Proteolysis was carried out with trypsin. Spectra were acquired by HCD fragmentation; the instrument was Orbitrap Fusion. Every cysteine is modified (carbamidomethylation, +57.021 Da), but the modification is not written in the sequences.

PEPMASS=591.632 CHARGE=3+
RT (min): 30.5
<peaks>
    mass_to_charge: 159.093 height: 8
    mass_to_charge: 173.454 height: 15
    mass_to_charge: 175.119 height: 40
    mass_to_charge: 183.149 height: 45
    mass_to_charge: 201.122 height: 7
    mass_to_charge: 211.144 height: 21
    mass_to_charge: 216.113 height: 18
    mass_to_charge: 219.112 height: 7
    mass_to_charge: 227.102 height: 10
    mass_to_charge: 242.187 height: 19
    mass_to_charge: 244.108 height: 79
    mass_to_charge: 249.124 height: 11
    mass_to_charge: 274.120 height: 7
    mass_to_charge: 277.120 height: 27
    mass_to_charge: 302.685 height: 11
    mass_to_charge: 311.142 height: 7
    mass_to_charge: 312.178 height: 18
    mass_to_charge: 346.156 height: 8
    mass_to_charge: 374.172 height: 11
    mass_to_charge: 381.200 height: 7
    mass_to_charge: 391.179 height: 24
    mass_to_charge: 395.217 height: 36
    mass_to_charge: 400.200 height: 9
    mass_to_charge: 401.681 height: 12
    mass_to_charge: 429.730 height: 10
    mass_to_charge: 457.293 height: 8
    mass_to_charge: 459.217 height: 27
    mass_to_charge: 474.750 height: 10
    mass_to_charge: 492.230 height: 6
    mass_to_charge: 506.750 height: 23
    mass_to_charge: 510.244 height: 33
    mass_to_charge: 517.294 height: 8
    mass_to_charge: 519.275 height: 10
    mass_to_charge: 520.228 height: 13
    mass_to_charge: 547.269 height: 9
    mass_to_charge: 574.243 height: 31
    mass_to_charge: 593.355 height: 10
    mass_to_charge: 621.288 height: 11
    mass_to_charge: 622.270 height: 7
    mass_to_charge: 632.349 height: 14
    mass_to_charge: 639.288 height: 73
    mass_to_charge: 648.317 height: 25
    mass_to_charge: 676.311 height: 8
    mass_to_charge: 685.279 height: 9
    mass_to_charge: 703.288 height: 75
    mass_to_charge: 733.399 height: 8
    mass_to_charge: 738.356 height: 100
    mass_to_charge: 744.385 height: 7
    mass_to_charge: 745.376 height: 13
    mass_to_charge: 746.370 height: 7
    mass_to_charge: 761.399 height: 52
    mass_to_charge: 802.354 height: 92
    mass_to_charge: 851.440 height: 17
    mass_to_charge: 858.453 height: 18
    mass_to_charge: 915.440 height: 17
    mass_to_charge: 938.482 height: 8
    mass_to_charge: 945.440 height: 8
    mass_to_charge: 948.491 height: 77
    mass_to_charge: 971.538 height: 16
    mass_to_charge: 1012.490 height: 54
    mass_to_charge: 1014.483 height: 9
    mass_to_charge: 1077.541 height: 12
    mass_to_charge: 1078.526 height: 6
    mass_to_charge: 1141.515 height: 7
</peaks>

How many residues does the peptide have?
Length: 14 residues.

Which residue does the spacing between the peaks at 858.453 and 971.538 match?
Gap: 113.085 | Match: leucine or isoleucine (L/I) | Residue mass: 113.084

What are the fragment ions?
[(738.356, "y6-64"), (802.354, "y6"), (948.491, "y8-64"), (703.288, "y5"), (639.288, "y5-64"), (1012.490, "y8"), (761.399, "b6"), (175.119, "y1"), (395.217, "y3-64"), (510.244, "y4-64"), (574.243, "y4"), (459.217, "y3"), (391.179, "int. GWF"), (506.750, "y8^2"), (242.187, "b2"), (858.453, "b7"), (312.178, "y2"), (851.440, "y7-64"), (915.440, "y7"), (971.538, "b8"), (632.349, "b5"), (1077.541, "y9-64"), (401.681, "y6^2"), (374.172, "int. FEP"), (429.730, "b7^2"), (519.275, "int. KGWF"), (474.750, "y8-64^2"), (685.279, "y5-18"), (159.093, "imm. W"), (744.385, "b6-17"), (381.200, "b6^2"), (492.230, "y11^3")]

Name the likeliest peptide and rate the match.
LKGWFEPIVEDM(ox)HR [high]